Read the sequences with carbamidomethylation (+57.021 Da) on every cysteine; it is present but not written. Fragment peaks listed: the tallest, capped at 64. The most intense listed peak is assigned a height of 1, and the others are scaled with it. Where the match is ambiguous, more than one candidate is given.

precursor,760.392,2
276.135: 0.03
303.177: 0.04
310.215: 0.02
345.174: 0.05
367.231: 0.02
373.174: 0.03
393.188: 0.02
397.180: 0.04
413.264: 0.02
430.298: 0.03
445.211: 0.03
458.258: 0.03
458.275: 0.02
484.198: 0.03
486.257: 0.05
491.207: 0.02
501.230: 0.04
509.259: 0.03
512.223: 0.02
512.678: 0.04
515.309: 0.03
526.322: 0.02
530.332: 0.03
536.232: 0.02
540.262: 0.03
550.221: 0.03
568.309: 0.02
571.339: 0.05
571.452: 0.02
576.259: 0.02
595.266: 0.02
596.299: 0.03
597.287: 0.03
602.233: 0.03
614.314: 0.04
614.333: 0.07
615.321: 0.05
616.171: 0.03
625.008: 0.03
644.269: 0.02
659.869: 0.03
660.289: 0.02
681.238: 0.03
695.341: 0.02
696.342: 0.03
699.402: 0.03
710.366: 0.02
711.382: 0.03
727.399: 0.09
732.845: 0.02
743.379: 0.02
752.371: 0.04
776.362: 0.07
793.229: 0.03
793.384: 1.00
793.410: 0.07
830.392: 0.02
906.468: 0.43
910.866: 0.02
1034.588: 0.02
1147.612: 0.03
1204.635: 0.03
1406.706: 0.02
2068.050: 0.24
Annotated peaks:
303.177  y2
793.384  y6
906.468  y7
1147.612  y9
1204.635  y10
1406.706  y12
373.174  b4
486.257  b5
614.314  b6
727.399  b7
776.362  y6-NH3
509.259  y8-NH3++
695.341  y12-NH3++
596.299  b6-H2O
597.287  b6-NH3
710.366  b7-NH3
345.174  a4
458.258  a5
699.402  a7
Putative peptide: LSDGLQLPTYEQR (very strong, 99%)
Molecular formula: C66H106N18O23 | Calculated mass: 1518.7678 Da | Backbone bonds with an ion: 7 of 12 | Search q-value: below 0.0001 | Order not fixed by the main ion series: S2-D3, P8-E11, Q12-R13

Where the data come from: The digestion used trypsin. Instrument: timsTOF Pro.